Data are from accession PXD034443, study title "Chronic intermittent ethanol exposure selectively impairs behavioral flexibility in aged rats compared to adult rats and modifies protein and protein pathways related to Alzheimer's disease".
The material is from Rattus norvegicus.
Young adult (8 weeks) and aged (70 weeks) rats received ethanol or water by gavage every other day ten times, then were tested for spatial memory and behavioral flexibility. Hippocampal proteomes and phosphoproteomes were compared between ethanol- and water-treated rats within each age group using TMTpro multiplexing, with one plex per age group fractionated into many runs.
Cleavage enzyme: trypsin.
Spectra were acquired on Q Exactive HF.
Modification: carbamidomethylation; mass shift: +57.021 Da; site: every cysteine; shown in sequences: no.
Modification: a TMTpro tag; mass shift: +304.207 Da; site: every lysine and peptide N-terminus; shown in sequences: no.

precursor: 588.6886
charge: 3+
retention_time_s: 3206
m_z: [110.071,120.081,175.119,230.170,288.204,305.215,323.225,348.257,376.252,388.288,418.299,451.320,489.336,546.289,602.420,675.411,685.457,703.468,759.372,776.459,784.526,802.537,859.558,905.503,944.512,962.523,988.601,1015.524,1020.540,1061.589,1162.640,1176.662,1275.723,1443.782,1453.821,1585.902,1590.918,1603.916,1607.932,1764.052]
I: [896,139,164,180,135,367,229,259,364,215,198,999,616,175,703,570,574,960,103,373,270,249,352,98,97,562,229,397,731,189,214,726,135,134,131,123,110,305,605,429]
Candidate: AILTVGETSHK
ID confidence: 0.99
Modifications: only the fixed ones; Theoretical neutral mass: 1763.0438 Da; Precursor error: +0.1 ppm; Cleavages seen: 9 of 10; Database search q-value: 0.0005; Species: Rattus norvegicus; Neutral mass: 1763.044 Da; Peptide ends: one end was not made by the enzyme; Stretches of unproven order: S9-H10
Labelled peaks: 451.320 y1, 675.411 y3, 776.459 y4, 905.503 y5, 962.523 y6, 1061.589 y7, 1162.640 y8, 1275.723 y9, 376.252 b1, 489.336 b2, 602.420 b3, 703.468 b4, 802.537 b5, 859.558 b6, 988.601 b7, 944.512 y6-18, 685.457 b4-18, 784.526 b5-18, 348.257 a1, 1764.052 p, 110.071 Imm-H, 305.215 whole tag